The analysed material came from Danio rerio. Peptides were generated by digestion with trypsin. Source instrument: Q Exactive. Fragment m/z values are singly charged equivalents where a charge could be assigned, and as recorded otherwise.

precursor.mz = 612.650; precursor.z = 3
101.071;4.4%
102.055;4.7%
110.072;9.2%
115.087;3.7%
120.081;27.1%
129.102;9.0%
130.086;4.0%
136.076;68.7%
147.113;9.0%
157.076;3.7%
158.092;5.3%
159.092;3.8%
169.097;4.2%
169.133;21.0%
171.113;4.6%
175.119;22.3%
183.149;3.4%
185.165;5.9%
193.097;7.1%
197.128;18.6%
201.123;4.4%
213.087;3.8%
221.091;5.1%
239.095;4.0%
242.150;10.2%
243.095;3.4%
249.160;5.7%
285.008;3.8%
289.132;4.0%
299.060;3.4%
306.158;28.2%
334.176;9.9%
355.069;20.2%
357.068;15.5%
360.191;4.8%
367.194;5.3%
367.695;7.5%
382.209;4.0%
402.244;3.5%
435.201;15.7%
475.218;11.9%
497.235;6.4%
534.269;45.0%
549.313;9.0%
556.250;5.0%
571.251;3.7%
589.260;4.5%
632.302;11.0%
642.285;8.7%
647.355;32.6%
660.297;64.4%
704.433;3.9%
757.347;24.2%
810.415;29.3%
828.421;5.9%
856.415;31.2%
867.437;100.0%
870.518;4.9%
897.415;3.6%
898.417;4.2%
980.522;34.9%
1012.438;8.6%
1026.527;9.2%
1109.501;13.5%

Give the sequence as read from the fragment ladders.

A precursor at m/z 612.650 with charge 3+ means a neutral mass of 1834.928 Da.

Reading from the C-terminal end, the y series starts at water plus a proton (19.018):
y1 175.119: +156.101 = R
y2 306.158: +131.039 = M
y3 435.201: +129.043 = E
y4 534.269: +99.068 = V
y5 647.355: +113.086 = L/I
y6 810.415: +163.060 = Y
y7 867.437: +57.022 = G
y8 980.522: +113.085 = L/I
Delta mass, final y ion to intact peptide (MH+): 855.41 = a stretch of undetermined residues

Beginning at a proton (1.007), read the b ions from the N-terminus:
b2 197.128: +196.121 = possibly P + V (order not shown)
b3 360.191: +163.063 = Y
b4 475.218: +115.027 = D
b 589.260: +114.042 = perhaps N, or G + G
b 660.297: +71.037 = A
b 757.347: +97.050 = P
b 856.415: +99.068 = V
b 1026.527: +170.112 = possibly A + V, or G + L/I (order not shown)

So far the sequence reads <196.121>YD<114.042>APVLGYLVEMR, with masses in place of the unread parts. Each L may be isoleucine.

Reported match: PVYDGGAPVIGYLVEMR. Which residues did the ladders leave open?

The gap of 196.121 is PV, calculated 196.121.
The gap of 114.042 is GG, calculated 114.043.
Calculated mass 1834.929 Da; observed 1834.928 Da.

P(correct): 0.99
Peak assignments:
y7: 867.44
imm. Y: 136.08
b7: 660.30
y4: 534.27
y8: 980.52
y5: 647.36
b9: 856.42
y6: 810.42
y2: 306.16
b8: 757.35
y1: 175.12
a2: 169.13
b2: 197.13
y3: 435.20
b4: 475.22
a7: 632.30
internal IGY: 334.18
b11: 1026.53
b7-H2O: 642.29
internal GY-CO: 193.10
a9: 828.42
y1-NH3: 158.09
internal GY: 221.09
b3: 360.19
imm. E: 102.06
internal IG: 171.11
b6: 589.26
internal AP: 169.10
y2-NH3: 289.13
b6-H2O: 571.25